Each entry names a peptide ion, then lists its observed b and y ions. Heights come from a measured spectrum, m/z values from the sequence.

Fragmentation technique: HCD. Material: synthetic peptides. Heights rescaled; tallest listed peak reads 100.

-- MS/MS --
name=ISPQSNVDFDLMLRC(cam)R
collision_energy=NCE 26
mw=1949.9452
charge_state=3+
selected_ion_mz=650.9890
|mass|Abund|label|
|:---|:---|:---|
|201.123|16|b2|
|424.733|12|y6++|
|426.235|1|b4|
|555.781|10|y8++|
|613.294|45|y9++|
|662.829|6|y10++|
|719.850|9|y11++|
|763.366|66|y12++|
|827.395|23|y13++|
|848.459|3|y6|
|875.922|100|y14++|
|919.438|16|y15++|

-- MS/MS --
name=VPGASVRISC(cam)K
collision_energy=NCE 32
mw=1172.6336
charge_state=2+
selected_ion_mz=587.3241
|mass|Abund|label|
|:---|:---|:---|
|147.113|2|y1|
|197.128|3|b2|
|254.150|1|b3|
|307.143|2|y2|
|325.187|1|b4|
|394.175|1|y3|
|412.219|1|b5|
|425.234|1|y7++|
|460.753|1|y8++|
|489.263|4|y9++|
|507.260|1|y4|
|511.287|1|b6|
|514.271|1|b10++|
|537.790|100|y10++|
|663.361|1|y5|
|667.389|1|b7|
|762.429|1|y6|
|780.473|1|b8|
|849.461|6|y7|
|867.505|1|b9|
|920.498|3|y8|
|977.520|15|y9|
|1027.535|1|b10|
|1074.572|4|y10|

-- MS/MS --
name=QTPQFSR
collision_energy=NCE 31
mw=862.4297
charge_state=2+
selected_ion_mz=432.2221
|mass|Abund|label|
|:---|:---|:---|
|175.119|13|y1|
|230.114|9|b2|
|262.151|9|y2|
|317.669|59|y5++|
|327.166|2|b3|
|368.193|2|y6++|
|409.219|25|y3|
|537.278|17|y4|
|634.331|100|y5|
|735.378|3|y6|

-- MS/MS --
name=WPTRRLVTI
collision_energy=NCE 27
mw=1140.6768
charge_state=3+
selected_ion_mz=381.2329
|mass|Abund|label|
|:---|:---|:---|
|132.102|7|y1|
|233.150|4|y2|
|429.780|3|y7++|
|478.306|100|y8++|
|505.798|16|b8++|

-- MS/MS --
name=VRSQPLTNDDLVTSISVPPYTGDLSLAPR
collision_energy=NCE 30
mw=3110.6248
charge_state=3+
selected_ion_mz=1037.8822
|mass|Abund|label|
|:---|:---|:---|
|175.119|4|y1|
|272.166|4|y5++|
|272.172|4|y2|
|343.209|3|y3|
|471.267|6|b4|
|563.778|6|b10++|
|595.314|5|y11++|
|620.320|14|b11++|
|643.841|88|y12++|
|656.409|6|y6|
|669.854|13|b12++|
|681.404|3|b6|
|720.378|13|b13++|
|763.894|3|b14++|
|828.457|3|y8|
|863.952|5|b16++|
|896.495|3|b8|
|1011.522|5|b9|
|1092.071|5|b20++|
|1092.568|4|y10|
|1126.549|7|b10|
|1189.621|11|y11|
|1239.633|9|b11|
|1286.674|100|y12|
|1338.701|13|b12|
|1385.742|6|y13|
|1472.774|10|y14|
|1825.965|5|b17|

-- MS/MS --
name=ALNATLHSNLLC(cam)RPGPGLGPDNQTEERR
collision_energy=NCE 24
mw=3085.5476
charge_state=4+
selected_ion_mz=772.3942
|mass|Abund|label|
|:---|:---|:---|
|166.114|31|y2++|
|175.119|8|y1|
|185.128|14|b2|
|230.635|8|y3++|
|299.171|24|b3|
|370.208|15|b4|
|466.731|56|y7++|
|471.256|16|b5|
|584.340|6|b6|
|593.635|2|y16+++|
|646.978|6|y17+++|
|654.840|6|b12++|
|684.673|7|y18+++|
|721.399|19|b7|
|722.367|16|y19+++|
|732.891|13|b13++|
|734.861|3|y13++|
|760.382|26|y20+++|
|789.393|65|y21+++|
|808.431|5|b8|
|811.898|14|y15++|
|835.079|100|y22+++|
|872.773|47|y23+++|
|906.456|40|y24+++|
|930.135|14|y25+++|
|968.149|22|y26+++|
|1078.057|9|b21++|
|1378.675|5|b26++|

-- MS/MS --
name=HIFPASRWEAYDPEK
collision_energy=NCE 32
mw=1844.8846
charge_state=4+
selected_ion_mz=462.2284
|mass|Abund|label|
|:---|:---|:---|
|147.113|35|y1|
|187.108|68|y3++|
|244.621|3|y4++|
|251.150|51|b2|
|276.155|14|y2|
|373.208|100|y3|
|398.219|78|b3|
|405.224|7|b7++|
|488.235|20|y4|
|498.264|6|b8++|
|562.785|39|b9++|
|598.304|39|b10++|
|640.799|21|y10++|
|651.298|14|y5|
|676.318|11|y11++|
|722.336|4|y6|
|798.378|6|y13++|
|809.442|4|b7|

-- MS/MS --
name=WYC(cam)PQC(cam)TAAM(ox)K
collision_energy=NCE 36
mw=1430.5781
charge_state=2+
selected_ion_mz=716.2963
|mass|Abund|label|
|:---|:---|:---|
|147.113|17|y1|
|294.148|25|y2|
|350.150|71|b2|
|365.185|23|y3|
|436.222|27|y4|
|461.710|26|y8++|
|510.181|44|b3|
|537.270|26|y5|
|541.725|8|y9++|
|697.301|38|y6|
|825.359|11|y7|
|922.412|100|y8|
|1082.443|23|y9|
|1245.506|2|y10|

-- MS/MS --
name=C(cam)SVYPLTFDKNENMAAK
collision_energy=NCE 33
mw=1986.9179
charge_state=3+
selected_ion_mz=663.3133
|mass|Abund|label|
|:---|:---|:---|
|147.113|48|y1|
|218.150|19|y2|
|248.070|44|b2|
|289.187|11|y3|
|347.138|36|b3|
|420.228|6|y4|
|510.202|5|b4|
|510.743|3|y9++|
|534.270|8|y5|
|584.277|8|y10++|
|634.801|19|y11++|
|691.343|8|y12++|
|739.869|100|y13++|
|777.356|18|y7|
|784.856|3|b13++|
|821.386|46|b7|
|821.401|46|y14++|
|870.935|11|y15++|
|905.451|14|y8|
|914.451|8|y16++|
|1020.478|13|y9|
|1167.546|15|y10|
|1268.594|11|y11|
|1381.678|4|y12|
|1478.731|5|y13|

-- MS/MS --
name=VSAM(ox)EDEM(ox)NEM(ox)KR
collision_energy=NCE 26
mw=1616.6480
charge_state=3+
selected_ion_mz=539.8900
|mass|Abund|label|
|:---|:---|:---|
|175.119|1|y1|
|187.108|16|b2|
|258.145|3|b3|
|405.180|2|b4|
|450.249|2|y3|
|485.210|4|y7++|
|534.223|5|b5|
|542.724|6|y8++|
|607.245|20|y9++|
|649.250|6|b6|
|680.763|32|y10++|
|693.335|1|y5|
|716.281|79|y11++|
|759.797|100|y12++|
|840.370|1|y6|
|969.413|1|y7|
|1213.482|1|y9|